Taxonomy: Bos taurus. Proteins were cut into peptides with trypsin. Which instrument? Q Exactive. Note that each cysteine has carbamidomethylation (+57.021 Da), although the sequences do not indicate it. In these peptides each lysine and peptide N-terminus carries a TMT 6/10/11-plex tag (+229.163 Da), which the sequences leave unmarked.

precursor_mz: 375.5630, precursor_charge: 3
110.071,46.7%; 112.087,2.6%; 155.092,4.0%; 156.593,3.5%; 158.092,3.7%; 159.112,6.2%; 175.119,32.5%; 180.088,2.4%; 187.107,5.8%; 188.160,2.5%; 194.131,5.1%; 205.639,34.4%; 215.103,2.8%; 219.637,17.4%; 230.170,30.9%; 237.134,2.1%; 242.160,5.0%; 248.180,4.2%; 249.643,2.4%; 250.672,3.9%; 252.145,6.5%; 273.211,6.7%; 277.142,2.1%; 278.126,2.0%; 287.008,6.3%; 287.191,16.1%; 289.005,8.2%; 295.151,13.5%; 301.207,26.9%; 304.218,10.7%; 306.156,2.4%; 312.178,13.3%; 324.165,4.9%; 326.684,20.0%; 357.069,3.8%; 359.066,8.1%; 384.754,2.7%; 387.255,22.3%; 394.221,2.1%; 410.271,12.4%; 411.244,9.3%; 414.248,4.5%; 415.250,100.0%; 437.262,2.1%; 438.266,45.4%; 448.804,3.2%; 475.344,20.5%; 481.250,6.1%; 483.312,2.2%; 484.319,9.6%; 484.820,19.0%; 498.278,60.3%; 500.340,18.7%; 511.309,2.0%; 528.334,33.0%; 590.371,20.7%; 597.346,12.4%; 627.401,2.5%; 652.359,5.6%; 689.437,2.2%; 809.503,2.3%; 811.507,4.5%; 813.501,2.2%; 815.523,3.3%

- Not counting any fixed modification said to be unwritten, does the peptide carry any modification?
  No, there is none to report.

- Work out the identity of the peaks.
  immonium H = 110.071 | immonium R-NH3 = 112.087 | y2++ = 156.593 | y1-NH3+ = 158.092 | int(VS-CO) = 159.112 | y1+ = 175.119 | int(VS) = 187.107 | whole tag = 230.170 | int(VH) = 237.134 | y4++ = 249.643 | b1+ = 287.191 | y2-NH3+ = 295.151 | int(SVH-H2O) = 306.156 | y2+ = 312.178 | int(SVH) = 324.165 | a2+ = 387.255 | y3-NH3+ = 394.221 | y3+ = 411.244 | b2+ = 415.250 | y4-NH3+ = 481.250 | y4+ = 498.278 | a3+ = 500.340 | b3-NH3+ = 511.309 | b3+ = 528.334 | y5+ = 597.346 | b4+ = 627.401 | b6+ = 813.501

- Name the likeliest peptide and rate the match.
  GQIVSVHR
Confidence in the match: confident